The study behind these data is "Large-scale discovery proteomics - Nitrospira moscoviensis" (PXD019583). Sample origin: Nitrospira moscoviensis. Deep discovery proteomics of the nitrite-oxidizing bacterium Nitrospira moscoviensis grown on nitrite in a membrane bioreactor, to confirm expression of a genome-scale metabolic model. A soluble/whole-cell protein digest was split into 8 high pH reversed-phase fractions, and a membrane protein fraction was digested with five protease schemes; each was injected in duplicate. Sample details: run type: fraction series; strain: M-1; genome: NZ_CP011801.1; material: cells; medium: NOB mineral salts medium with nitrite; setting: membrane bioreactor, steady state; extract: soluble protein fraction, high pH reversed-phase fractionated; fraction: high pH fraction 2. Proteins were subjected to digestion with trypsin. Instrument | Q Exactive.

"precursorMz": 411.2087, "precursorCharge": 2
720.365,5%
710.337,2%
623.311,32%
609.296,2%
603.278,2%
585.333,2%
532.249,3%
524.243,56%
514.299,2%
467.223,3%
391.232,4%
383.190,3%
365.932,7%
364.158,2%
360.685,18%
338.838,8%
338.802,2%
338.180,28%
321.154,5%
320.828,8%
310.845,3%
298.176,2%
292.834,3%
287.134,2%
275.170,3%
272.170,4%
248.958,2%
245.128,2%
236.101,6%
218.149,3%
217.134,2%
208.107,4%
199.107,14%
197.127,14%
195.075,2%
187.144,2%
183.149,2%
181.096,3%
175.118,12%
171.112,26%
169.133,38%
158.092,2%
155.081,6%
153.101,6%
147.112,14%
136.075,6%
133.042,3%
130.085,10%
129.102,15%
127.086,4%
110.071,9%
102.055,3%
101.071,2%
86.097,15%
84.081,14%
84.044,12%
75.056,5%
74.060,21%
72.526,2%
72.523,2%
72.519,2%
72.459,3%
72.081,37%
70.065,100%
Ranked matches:
- TPVGEYR (0.99)
Modified residues: none
Molecular formula: C36H56N10O12
Monoisotopic mass: 820.4079 Da
Mass error: -6.2 ppm
Bond coverage: 6 of 6
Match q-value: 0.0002
Neutral mass: 820.403 Da
Labelled peaks: immonium P at 70.065 | immonium V at 72.081 | a1 at 74.060 | immonium E-H2O at 84.044 | immonium E at 102.055 | immonium Y at 136.075 | y1-NH3 at 158.092 | internal PV-CO at 169.133 | a2 at 171.112 | y1 at 175.118 | b2-H2O at 181.096 | internal PV at 197.127 | b2 at 199.107 | b3 at 298.176 | y2-NH3 at 321.154 | y2 at 338.180 | y6^2+ at 360.685 | internal PVGE at 383.190 | y3 at 467.223 | y4 at 524.243 | y5 at 623.311 | y6 at 720.365